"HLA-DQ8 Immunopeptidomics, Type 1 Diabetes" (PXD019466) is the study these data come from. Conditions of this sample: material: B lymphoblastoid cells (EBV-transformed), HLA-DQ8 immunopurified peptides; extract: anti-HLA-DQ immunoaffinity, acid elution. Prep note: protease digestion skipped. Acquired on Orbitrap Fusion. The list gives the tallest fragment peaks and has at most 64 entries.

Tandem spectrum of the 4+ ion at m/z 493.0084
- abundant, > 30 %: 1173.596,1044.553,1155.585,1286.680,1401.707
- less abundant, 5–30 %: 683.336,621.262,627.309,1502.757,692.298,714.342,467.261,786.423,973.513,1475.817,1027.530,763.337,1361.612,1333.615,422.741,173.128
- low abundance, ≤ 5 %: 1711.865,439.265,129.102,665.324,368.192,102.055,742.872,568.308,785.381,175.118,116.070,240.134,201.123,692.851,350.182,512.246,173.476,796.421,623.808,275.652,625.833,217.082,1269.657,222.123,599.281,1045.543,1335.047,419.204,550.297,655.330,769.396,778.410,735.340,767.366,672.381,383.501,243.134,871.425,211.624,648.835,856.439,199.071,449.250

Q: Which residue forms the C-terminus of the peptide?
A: Arginine, R.

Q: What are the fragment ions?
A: {"175.118": "y1", "422.741": "y6++", "973.513": "y7", "1044.553": "y8", "1173.596": "y9", "1286.680": "y10", "1401.707": "y11", "1502.757": "y12", "240.134": "b2", "368.192": "b3", "467.261": "b4", "568.308": "b5", "683.336": "b6", "796.421": "b7", "1027.530": "y8-NH3", "1155.585": "y9-H2O", "1269.657": "y10-NH3", "742.872": "y12-H2O++", "1711.865": "y14-H2O", "856.439": "y14-H2O++", "222.123": "b2-H2O", "350.182": "b3-H2O", "449.250": "b4-H2O", "550.297": "b5-H2O", "275.652": "b5-H2O++", "665.324": "b6-H2O", "778.410": "b7-H2O", "439.265": "a4", "173.128": "int. VT-CO", "199.071": "int. TD-H2O", "201.123": "int. VT", "217.082": "int. TD", "243.134": "int. LE", "102.055": "imm. E"}

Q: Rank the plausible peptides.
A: [-17.0265]-QKQVTDLEAEREQKQR (99%)
Probable second peptide in the scan: RFDSDAASPREEP [z=3] - y1 116.070, b3 419.204, b5 621.262, y5 627.309, b6 692.298, y6 714.342, b7 763.337, y7 785.381, b12 1361.612